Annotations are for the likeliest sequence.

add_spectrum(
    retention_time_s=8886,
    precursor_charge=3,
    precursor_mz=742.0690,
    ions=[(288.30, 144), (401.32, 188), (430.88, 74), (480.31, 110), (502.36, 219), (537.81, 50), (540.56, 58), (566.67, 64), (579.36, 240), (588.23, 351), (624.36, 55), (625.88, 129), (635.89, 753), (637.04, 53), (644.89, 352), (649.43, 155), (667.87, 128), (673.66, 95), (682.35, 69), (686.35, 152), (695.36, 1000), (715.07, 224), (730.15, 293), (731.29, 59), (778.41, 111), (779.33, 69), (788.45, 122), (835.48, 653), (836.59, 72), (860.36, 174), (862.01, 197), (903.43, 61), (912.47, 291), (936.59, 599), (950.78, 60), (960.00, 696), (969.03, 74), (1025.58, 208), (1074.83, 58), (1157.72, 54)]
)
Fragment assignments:
288.30,y2
401.32,y3
430.88,b6++
480.31,b7++
502.36,y4
537.81,b8++
579.36,b9-H2O++
588.23,b9++
624.36,y11-H2O++
635.89,b10-H2O++
644.89,b10++
649.43,y5
686.35,b11-H2O++
695.36,b11++
715.07,b12-H2O++
778.41,y6
779.33,y6 isotope
835.48,y7
836.59,y7 isotope
860.36,b6
903.43,b15-H2O++
912.47,b15++
936.59,y8
960.00,b16-H2O++
969.03,b16++
1025.58,b17++
1157.72,b9-H2O
Proposed peptide: [TMT6plex]-SVSEVEVDTLTGEFTILR, confident, 99%
Elemental formula: C95[13C]4H163N22[15N]O34
Mass error: +0.6 ppm
Bonds covered: 12 of 17
Source protein: Xanthine dehydrogenase (PAPYR_7178, A0ABQ8UI25)
Location: 1131-1148
Taxon: Paratrimastix pyriformis
Order taken from the database: S1-E6

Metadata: Sample: Paratrimastix pyriformis. Sample details: material: cells; tmt channels: differential centrifugation subcellular fractions (LOPIT). The proteins had been digested by trypsin. Which instrument and fragmentation? Orbitrap Fusion and CID. Fragment tolerance: 0.5 m/z.